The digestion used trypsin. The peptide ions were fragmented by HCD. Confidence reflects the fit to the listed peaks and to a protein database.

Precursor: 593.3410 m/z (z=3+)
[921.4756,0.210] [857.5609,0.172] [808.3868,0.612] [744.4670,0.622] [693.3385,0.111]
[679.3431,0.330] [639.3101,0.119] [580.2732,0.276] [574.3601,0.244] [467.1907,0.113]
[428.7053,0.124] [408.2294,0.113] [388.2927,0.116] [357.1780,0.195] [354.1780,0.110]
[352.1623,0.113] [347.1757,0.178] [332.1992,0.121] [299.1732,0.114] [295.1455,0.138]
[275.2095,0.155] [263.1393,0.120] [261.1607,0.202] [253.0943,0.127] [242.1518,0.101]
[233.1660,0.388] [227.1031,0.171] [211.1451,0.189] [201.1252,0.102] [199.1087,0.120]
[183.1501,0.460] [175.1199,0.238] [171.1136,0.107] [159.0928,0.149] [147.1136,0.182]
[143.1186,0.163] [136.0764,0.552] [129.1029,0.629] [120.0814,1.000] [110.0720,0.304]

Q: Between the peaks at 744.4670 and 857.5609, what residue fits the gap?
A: Between the peaks lies a gap of 113.0939, matching leucine or isoleucine (L/I), for which the residue mass is 113.0841.

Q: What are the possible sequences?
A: N(+0.98)HVDLVELLGIADIKK
ID confidence: secure, 98%

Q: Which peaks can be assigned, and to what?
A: [(129.1029, "y1-H2O"), (744.4670, "y7"), (808.3868, "b7"), (679.3431, "b6"), (110.0720, "Imm-H"), (580.2732, "b5"), (574.3601, "y5"), (921.4756, "b8"), (357.1780, "int GIAD"), (147.1136, "y1"), (857.5609, "y8"), (275.2095, "y2"), (253.0943, "b2"), (388.2927, "y3"), (467.1907, "b4"), (352.1623, "b3"), (242.1518, "int GIA")]

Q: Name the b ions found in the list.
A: b2, b3, b4, b5, b6, b7 and b8.

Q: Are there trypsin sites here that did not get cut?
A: 1 missed, following K15.

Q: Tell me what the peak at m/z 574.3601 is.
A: The peak at m/z 574.3601 is assigned to y5, which represents the last 5 residues (ADIKK), charge 1+.

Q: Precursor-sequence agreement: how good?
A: Theory gives m/z 593.3401; the error is then +1.5 ppm.